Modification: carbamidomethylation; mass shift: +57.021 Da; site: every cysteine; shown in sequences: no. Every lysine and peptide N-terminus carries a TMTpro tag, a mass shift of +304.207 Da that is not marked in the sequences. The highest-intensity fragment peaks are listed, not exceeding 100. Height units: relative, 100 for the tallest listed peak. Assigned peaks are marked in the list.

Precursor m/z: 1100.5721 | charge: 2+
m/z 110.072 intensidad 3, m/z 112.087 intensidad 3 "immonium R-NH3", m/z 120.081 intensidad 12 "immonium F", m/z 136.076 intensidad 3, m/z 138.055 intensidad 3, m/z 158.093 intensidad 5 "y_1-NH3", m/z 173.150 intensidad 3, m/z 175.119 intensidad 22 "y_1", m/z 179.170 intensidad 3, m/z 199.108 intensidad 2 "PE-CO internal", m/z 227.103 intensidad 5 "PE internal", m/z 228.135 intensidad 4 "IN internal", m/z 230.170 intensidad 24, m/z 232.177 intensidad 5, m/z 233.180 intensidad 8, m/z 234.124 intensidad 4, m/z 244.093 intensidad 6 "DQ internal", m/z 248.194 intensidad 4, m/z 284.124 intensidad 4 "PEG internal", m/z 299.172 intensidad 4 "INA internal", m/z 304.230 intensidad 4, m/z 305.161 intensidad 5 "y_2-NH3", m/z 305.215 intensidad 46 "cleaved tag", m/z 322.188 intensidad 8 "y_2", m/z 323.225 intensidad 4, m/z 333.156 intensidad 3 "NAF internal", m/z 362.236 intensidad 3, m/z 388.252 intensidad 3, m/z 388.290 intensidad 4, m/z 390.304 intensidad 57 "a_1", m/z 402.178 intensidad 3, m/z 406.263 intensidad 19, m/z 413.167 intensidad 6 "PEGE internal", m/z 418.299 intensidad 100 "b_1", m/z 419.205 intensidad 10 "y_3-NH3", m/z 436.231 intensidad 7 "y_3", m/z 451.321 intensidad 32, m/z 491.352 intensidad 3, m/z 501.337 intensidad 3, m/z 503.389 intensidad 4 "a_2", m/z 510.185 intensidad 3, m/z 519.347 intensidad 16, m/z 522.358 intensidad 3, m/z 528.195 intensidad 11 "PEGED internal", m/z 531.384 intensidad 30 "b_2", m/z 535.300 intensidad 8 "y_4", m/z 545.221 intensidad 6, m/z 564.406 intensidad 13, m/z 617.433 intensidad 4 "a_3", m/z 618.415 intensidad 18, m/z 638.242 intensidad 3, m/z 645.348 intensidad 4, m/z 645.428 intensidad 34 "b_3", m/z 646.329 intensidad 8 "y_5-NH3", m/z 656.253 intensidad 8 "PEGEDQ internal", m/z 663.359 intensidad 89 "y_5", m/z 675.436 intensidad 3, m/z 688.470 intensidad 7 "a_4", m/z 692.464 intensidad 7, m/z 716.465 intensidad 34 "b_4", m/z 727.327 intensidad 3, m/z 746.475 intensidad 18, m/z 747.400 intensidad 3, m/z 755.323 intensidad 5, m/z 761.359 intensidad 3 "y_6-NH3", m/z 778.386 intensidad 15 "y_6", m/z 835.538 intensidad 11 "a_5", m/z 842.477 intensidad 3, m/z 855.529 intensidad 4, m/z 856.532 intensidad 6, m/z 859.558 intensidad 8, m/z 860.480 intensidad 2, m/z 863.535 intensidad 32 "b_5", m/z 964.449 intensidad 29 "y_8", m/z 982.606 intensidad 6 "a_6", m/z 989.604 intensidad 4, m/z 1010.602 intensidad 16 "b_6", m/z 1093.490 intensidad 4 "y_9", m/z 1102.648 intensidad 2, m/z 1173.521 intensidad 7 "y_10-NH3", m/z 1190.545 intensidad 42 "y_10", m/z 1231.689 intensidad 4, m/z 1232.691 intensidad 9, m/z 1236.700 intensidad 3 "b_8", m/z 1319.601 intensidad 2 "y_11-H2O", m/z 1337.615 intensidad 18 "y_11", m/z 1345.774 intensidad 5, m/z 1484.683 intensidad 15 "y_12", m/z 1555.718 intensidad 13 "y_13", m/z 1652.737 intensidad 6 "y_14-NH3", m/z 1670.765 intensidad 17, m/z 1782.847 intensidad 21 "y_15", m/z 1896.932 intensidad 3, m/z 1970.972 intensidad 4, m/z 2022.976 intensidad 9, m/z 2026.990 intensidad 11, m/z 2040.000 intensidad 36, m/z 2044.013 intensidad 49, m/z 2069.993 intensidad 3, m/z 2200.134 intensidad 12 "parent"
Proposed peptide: IINAFFPEGEDQVNFR
Match confidence: 99%
Other candidates: none in contention
Chemical formula: C95[13C]7H151N23[15N]2O29 | Mass error: +0.5 ppm | Share of listed intensity explained: 66% | Bond coverage: 14 of 15 | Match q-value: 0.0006 | Source protein: Calcineurin B homologous protein 1 (CHP1, Q99653) | Residues: 66-81 | Organism: Homo sapiens | Precursor neutral mass: 2199.130 Da | Residues the ladder does not order: G9-E10

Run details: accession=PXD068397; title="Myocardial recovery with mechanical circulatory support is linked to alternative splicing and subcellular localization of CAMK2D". Source species: Homo sapiens. Digestion of the proteins employed trypsin. Instrument: Q Exactive HF-X. Peaks come from MaxQuant's processed lists, in which most multiply charged fragments are given as 1+.